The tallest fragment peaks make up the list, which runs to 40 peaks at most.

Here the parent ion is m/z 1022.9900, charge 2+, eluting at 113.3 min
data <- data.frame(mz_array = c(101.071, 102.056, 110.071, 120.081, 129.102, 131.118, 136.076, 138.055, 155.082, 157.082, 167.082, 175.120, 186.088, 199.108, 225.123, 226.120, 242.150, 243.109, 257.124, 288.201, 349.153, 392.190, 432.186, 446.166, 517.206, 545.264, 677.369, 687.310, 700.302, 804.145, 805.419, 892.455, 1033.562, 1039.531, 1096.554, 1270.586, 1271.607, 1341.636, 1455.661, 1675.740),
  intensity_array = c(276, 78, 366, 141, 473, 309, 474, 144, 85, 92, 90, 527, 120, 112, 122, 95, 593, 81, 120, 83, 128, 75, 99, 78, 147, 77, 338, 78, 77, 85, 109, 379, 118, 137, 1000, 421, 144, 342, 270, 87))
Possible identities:
1. [Carbamyl]-LQQGYNAMGFSQGGQFLR, probability 90%
PTMs: carbamylation on the N-terminus | Molecular formula: C89H133N27O27S | Calculated monoisotopic mass: 2043.9585 Da | Precursor error: +3.4 ppm | Backbone bonds with an ion: 7 of 17 | From protein: Palmitoyl-protein thioesterase 1 (PPT1, P50897) | Position in protein: 105-122 | Protein's organism: Homo sapiens | Precursor neutral mass: 2043.965 Da
Fragment ions:
| m/z | ion |
|---|---|
| 175.120 | y1+ |
| 288.201 | y2+ |
| 677.369 | y6+ |
| 805.419 | y7+ |
| 892.455 | y8+ |
| 1039.531 | y9+ |
| 1096.554 | y10+ |
| 129.102 | a1+ |
| 186.088 | QG internal |
| 243.109 | QGG internal |
| 257.124 | QQ internal |
| 101.071 | Q immonium |
| 120.081 | F immonium |
| 136.076 | Y immonium |

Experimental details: Species sampled: Homo sapiens. Conditions of this sample: material: peripheral blood mononuclear cells; treatment: untreated control; extract: cytoplasmic proteins; method: LC-MS/MS, Q Exactive. The digesting enzyme was trypsin. The spectra were recorded with HCD fragmentation.